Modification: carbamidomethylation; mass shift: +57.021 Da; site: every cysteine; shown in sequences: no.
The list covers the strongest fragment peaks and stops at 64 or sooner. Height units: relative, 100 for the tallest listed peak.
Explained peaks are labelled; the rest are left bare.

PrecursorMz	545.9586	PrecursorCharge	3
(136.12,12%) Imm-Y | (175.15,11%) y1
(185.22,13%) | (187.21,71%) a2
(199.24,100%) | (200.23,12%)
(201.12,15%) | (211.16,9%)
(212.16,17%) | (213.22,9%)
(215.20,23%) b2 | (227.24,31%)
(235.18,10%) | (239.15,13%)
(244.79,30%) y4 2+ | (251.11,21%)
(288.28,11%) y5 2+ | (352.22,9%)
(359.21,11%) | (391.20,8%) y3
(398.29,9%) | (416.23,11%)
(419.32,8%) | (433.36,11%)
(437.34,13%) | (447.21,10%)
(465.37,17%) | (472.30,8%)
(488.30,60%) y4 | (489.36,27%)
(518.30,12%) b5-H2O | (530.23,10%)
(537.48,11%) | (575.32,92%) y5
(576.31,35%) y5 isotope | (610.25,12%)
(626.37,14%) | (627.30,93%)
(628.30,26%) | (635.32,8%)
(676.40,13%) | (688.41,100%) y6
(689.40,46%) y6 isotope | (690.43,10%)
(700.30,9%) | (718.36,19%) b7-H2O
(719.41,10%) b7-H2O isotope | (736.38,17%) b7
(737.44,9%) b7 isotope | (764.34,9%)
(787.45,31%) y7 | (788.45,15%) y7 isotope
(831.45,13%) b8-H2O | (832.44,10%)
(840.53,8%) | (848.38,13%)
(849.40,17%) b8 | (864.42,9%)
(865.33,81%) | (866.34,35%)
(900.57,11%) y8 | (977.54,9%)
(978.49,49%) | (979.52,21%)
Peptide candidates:
* TLSAYAELVISPSER	firm, 99%
Modified residues: none | Calculated monoisotopic mass: 1634.8516 Da | Precursor mass error: +1.5 ppm | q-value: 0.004 | Protein's organism: Homo sapiens | Order not shown by the fragments: T1-L2, S3-E7, S13-E14

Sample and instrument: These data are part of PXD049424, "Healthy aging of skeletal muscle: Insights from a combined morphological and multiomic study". organism=Homo sapiens. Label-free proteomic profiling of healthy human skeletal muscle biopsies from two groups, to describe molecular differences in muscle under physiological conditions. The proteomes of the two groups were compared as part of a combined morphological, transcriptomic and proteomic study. Sample conditions: material: skeletal muscle biopsy; clinical group: healthy (no neuromuscular disorder); extract: whole tissue protein lysate, tryptic digest. Protease: trypsin. Fragmentation by HCD; spectra measured on Orbitrap Fusion Lumos. Fragments were measured at unit resolution, so match them within 0.5 m/z.